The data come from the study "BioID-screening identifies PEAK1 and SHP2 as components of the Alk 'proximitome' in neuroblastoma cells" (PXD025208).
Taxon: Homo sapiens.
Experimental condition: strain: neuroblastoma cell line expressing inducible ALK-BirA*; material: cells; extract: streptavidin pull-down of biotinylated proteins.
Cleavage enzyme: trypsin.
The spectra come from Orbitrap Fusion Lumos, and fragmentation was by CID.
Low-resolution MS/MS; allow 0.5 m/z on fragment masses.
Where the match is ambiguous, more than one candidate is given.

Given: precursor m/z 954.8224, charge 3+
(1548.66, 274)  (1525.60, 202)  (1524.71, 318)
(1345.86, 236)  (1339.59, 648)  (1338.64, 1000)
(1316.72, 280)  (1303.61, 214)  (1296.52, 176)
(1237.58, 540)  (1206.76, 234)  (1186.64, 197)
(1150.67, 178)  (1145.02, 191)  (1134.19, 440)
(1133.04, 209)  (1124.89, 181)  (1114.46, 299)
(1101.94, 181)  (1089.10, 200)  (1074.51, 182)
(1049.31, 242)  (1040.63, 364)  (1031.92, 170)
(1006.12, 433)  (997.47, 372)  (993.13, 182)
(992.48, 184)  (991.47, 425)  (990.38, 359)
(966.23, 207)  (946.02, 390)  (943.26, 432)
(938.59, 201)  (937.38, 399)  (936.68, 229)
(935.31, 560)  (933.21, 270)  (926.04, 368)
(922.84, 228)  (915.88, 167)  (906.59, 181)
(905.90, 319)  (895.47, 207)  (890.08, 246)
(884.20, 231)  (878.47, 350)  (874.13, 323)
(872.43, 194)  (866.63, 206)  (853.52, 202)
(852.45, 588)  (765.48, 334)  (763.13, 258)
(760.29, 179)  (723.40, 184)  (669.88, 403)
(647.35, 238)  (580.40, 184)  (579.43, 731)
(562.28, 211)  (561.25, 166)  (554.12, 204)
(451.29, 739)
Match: [TMTpro]-TQEGSAIDMTPIEADFSWQK[TMTpro]
ID confidence: secure
Alternatives: none
Modifications: a TMTpro tag on the N-terminus and a TMTpro tag on K20
Elemental formula: C114[13C]14H198N26[15N]4O41S
Share of listed intensity explained: 49%
Residues the ladder does not order: T1-A6, D8-M9, P11-I12, E13-A14, D15-F16
Fragment annotation: 451.29 y1, 561.25 y2-H2O, 562.28 y2-NH3, 579.43 y2, 580.40 y2 M+1, 669.88 b10^2, 763.13 y10^2, 765.48 y3, 852.45 y4, 853.52 y4 M+1, 878.47 b6, 936.68 y13^2, 991.47 b7, 992.48 b7 M+1, 993.13 y14^2, 1006.12 b16^2, 1040.63 b17-H2O^2, 1114.46 y6, 1206.76 b19^2, 1237.58 b9, 1338.64 b10, 1339.59 b10 M+1, 1524.71 y10, 1525.60 y10 M+1, 1548.66 b12